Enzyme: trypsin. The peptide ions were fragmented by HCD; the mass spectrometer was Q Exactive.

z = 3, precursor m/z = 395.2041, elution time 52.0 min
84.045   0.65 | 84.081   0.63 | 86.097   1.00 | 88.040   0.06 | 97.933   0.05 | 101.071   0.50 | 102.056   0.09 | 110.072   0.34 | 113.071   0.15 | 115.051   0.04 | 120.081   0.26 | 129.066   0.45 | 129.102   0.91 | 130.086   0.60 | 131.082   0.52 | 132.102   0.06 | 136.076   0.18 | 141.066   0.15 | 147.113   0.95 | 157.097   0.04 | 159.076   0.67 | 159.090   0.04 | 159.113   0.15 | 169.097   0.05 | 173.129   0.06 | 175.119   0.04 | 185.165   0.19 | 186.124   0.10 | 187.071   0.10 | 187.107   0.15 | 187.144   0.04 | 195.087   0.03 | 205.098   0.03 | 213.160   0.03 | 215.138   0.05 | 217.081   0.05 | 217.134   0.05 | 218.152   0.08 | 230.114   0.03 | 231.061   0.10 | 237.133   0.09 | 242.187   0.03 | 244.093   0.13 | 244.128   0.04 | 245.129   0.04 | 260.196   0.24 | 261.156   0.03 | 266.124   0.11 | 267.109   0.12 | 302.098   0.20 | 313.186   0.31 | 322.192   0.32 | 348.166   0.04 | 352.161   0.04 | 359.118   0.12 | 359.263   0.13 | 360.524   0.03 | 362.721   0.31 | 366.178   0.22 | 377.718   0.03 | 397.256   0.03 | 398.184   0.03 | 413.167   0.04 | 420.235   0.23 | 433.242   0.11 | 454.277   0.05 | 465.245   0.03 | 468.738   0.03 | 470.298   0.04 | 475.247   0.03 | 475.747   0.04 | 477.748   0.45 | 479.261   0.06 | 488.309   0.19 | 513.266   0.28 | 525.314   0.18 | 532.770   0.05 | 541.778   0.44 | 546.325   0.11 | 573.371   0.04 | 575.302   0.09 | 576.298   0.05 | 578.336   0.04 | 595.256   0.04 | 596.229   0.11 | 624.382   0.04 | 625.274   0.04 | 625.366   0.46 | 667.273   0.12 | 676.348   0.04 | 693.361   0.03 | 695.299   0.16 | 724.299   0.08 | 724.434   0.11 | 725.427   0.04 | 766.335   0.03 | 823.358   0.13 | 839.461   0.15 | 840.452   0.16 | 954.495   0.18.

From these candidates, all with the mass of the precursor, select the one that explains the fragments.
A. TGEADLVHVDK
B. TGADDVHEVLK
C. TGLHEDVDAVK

B
Series b and y, matched ions: 4 for A, 16 for B and 5 for C.

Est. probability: 99%
Ions assigned: {"y1": 147.113, "y2": 260.196, "y3": 359.263, "y4": 488.309, "y5": 625.366, "y5²⁺": 313.186, "y6": 724.434, "y6²⁺": 362.721, "y7": 839.461, "y7²⁺": 420.235, "y8": 954.495, "y8²⁺": 477.748, "y9²⁺": 513.266, "y10²⁺": 541.778, "b2": 159.076, "b3": 230.114, "y1-H2O": 129.102, "y1-NH3": 130.086, "y2-H2O": 242.187, "y4-H2O": 470.298, "y8-H2O²⁺": 468.738, "y10-H2O²⁺": 532.770, "b2-H2O": 141.066, "a2": 131.082, "int(GA-CO)": 101.071, "int(GA)": 129.066, "int(VL-CO)": 185.165, "int(AD)": 187.071, "int(VL)": 213.160, "int(DD)": 231.061, "int(VH)": 237.133, "int(GAD)": 244.093, "int(HE)": 267.109, "int(ADD)": 302.098, "int(VHE-H2O)": 348.166, "int(DVH)": 352.161, "int(GADD)": 359.118, "int(VHE)": 366.178, "int(VHEV)": 465.245, "int(HEVL)": 479.261, "Imm-E-H2O": 84.045, "Imm-K-NH3": 84.081, "Imm-L/I": 86.097, "Imm-D": 88.040, "Imm-E": 102.056, "Imm-H": 110.072}